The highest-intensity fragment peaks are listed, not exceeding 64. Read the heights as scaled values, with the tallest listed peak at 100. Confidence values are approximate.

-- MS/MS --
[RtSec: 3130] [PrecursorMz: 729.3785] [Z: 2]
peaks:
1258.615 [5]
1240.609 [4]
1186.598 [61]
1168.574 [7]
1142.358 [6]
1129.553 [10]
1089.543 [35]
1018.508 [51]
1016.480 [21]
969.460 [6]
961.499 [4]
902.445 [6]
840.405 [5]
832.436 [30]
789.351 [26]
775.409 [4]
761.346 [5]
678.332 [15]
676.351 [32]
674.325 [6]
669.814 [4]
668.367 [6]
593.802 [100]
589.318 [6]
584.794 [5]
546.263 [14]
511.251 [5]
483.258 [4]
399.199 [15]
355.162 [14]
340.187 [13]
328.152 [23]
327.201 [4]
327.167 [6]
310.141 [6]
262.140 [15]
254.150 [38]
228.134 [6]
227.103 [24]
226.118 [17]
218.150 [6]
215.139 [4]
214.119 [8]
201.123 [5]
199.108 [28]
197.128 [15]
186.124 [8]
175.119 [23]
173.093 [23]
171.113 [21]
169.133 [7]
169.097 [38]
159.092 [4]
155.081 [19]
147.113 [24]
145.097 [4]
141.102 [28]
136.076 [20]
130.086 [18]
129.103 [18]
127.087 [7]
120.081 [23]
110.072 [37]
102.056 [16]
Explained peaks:
- 147.113: y1 +K
- 218.150: y2 +A
- 589.318: y5 +LEE
- 676.351: y6 +S
- 832.436: y8 +GV
- 1018.508: y10 +GE
- 1089.543: y11 +A
- 1186.598: y12 +P
- 593.802: y12²⁺
- 173.093: b2 +AT
- 1240.609: b13
- 129.103: y1-H2O
- 130.086: y1-NH3
- 201.123: y2-NH3
- 1168.574: y12-H2O
- 584.794: y12-H2O²⁺
- 155.081: b2-H2O
- 254.150: b3-H2O
- 145.097: a2
- 141.102: internal PA-CO
- 169.097: internal PA
- 169.133: internal VP-CO
- 197.128: internal VP
- 226.118: internal PAG
- 355.162: internal PAGE
- 511.251: internal PAGEGV
- 102.056: imm E
Putative IDs:
1) ATVPAGEGVSLEEAK | very high, 99%
Elemental formula: C62H104N16O24
Monoisotopic mass: 1456.7409 Da
Error: +1.0 ppm
Share of listed intensity explained: 59%
Bonds covered: 9 of 14
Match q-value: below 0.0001
Source protein: Amphiphysin (AMPH, P49418)
Protein's organism: Homo sapiens
Precursor neutral mass: 1456.742 Da

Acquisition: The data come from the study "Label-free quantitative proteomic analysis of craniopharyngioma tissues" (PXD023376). Species sampled: Homo sapiens. Label-free proteomic comparison of the two craniopharyngioma subtypes, adamantinomatous (ACP) and papillary (PCP), using frozen tumor tissue. Six ACP and six PCP tumors were each analysed by single-run LC-MS/MS to find subtype-associated protein changes. Recorded for this sample: material: tumor tissue; clinical group: adamantinomatous craniopharyngioma. Digest: trypsin. The spectra come from Q Exactive Plus, and fragmentation was by HCD.